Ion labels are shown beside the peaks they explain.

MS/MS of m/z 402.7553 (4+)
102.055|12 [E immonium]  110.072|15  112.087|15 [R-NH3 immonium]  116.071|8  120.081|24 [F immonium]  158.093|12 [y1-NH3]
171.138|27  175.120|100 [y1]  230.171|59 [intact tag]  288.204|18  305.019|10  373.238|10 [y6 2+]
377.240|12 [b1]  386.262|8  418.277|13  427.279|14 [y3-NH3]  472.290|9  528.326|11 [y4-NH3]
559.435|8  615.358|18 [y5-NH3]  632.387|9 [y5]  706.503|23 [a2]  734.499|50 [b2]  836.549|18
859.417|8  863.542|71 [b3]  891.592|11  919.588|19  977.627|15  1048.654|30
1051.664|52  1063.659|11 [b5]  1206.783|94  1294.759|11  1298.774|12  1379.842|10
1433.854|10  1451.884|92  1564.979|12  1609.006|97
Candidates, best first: {"[TMT6plex]-FK[TMT6plex]ELSTLRR": "firm"}
Elemental formula: C67[13C]8H128N18[15N]2O18
Bond coverage: 6 of 8
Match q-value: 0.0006
Protein: Spectrin alpha chain, non-erythrocytic 1 (SPTAN1, Q13813)

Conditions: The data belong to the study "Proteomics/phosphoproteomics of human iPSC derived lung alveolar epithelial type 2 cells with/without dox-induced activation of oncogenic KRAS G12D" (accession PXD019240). Species sampled: Homo sapiens. The protease used was trypsin. The instrument in this experiment was Q Exactive HF-X. Multiply charged fragments may be listed at their singly charged m/z, since the data were charge-deconvoluted.